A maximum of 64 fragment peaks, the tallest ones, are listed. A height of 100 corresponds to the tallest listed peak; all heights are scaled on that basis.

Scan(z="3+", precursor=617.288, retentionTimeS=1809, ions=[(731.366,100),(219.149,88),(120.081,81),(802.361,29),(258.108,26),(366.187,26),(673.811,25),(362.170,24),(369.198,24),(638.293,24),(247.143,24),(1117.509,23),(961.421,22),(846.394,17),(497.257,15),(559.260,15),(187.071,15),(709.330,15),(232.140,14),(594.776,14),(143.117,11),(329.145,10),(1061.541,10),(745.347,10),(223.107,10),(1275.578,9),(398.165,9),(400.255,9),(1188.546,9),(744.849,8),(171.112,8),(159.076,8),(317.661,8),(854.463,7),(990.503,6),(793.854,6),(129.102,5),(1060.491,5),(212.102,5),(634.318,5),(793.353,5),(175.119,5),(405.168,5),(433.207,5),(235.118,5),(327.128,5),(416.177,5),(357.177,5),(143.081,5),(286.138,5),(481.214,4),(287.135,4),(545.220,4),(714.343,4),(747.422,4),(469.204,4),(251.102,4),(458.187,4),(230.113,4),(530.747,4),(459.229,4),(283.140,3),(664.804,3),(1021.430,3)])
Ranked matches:
1. FVDAAASAGVDDPHQHGR (99%)
Theoretical neutral mass: 1848.8503 Da
Intensity explained: 86%
Cleavages seen: 16 of 17
Protein: Cartilage acidic protein 1 (CRTAC1, Q9NQ79)
Protein's organism: Homo sapiens
Precursor neutral mass: 1848.842 Da
Residues the ladder does not order: F1-V2
Ions assigned:
y1 175.119
y2 232.140
y3 369.198
y4 497.257
y5 634.318
y5^2 317.661
y6 731.366
y6^2 366.187
y7 846.394
y8 961.421
y8^2 481.214
y9 1060.491
y9^2 530.747
y10 1117.509
y10^2 559.260
y11 1188.546
y11^2 594.776
y12 1275.578
y12^2 638.293
y13^2 673.811
y14^2 709.330
y15^2 744.849
y16^2 802.361
b2 247.143
b3 362.170
b4 433.207
y6-17 714.343
y13-18^2 664.804
y16-18^2 793.353
y16-17^2 793.854
a2 219.149
internal AA 143.081
internal AS 159.076
internal DA 187.071
internal AAS-18 212.102
internal AAS 230.113
internal PH 235.118
internal DAA 258.108
internal VDA 286.138
internal ASAG 287.135
internal DAAA 329.145
internal VDAA 357.177
Imm-F 120.081
y15^2 M+1 745.347

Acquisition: The material is from Homo sapiens. For these spectra the fragmentation method was HCD.